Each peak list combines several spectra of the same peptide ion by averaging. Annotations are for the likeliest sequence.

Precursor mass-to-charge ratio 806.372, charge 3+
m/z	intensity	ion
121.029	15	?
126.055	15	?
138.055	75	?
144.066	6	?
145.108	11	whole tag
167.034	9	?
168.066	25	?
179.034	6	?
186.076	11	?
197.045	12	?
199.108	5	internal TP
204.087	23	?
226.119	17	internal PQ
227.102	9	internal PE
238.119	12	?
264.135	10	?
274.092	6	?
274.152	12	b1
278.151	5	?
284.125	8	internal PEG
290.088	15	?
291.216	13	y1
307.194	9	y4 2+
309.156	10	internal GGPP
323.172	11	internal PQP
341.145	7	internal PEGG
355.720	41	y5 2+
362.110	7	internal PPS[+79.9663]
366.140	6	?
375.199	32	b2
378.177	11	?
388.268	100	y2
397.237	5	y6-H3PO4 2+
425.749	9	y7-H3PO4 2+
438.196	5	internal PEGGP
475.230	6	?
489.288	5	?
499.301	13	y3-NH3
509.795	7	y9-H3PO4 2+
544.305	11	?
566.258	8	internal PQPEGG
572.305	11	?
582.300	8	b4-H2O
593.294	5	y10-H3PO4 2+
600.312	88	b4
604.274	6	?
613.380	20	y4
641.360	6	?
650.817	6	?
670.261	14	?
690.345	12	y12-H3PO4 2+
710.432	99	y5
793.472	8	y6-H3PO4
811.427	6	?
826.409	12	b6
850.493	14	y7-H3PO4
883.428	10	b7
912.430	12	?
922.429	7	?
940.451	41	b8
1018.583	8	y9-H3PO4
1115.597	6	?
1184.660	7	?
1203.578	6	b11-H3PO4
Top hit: [+144.1021]-ETPQPEGGPPS[+79.9663]PAGT[+79.9663]PPQPK[+144.1021]
Confidence: secure
Other possibilities: -
Modifications: an iTRAQ 4-plex tag on the N-terminus, phosphorylation on S11, phosphorylation on T15 and an iTRAQ 4-plex tag on K20
Formula: C94[13C]6H159N25[15N]2O38P2
Calculated monoisotopic mass: 2416.0957 Da
Stretches of unproven order: P3-Q4, P5-E6, P9-T15, P17-Q18

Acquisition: The sample under study is from Mus musculus. Fragmentation | HCD.